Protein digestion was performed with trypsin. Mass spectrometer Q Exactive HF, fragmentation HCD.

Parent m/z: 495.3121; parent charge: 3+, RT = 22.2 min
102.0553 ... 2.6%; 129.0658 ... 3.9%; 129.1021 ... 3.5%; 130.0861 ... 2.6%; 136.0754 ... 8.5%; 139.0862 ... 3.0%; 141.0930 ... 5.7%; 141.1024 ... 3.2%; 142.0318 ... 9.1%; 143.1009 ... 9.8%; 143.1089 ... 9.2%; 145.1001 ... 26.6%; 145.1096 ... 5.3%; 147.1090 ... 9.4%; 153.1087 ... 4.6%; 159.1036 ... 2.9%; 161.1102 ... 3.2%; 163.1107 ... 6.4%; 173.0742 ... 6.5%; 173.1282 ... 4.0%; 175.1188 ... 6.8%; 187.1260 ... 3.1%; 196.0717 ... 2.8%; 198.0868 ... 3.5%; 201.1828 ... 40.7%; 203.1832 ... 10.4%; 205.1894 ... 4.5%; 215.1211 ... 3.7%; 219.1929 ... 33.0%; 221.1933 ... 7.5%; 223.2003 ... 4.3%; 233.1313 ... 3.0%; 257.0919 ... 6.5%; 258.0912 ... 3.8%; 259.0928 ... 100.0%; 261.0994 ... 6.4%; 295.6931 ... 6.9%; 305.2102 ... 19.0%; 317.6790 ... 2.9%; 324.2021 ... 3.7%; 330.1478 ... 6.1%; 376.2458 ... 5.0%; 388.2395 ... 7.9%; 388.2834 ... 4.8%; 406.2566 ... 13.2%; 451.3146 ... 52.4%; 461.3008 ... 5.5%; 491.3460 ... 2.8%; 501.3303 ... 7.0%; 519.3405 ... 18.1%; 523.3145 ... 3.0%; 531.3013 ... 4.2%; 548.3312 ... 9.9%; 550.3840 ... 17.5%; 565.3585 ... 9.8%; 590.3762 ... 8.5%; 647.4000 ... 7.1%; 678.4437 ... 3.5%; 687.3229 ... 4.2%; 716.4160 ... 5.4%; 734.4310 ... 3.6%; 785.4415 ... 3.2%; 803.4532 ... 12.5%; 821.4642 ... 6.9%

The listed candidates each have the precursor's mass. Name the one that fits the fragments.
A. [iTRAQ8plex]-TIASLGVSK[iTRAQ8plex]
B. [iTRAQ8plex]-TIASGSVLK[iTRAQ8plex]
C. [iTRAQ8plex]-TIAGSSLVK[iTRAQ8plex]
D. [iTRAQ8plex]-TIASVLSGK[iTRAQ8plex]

C
b and y ions matched in the spectrum: 4 for A, 6 for B, 8 for C and 4 for D.

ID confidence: secure, 99%
Labelled peaks:
ion	m/z
y1	451.3146
y2	550.3840
b1	406.2566
b2	519.3405
b3	590.3762
b4	647.4000
b5	734.4310
b6	821.4642
b2-18	501.3303
b5-18	716.4160
b6-18	803.4532
a2	491.3460
cleaved tag	305.2102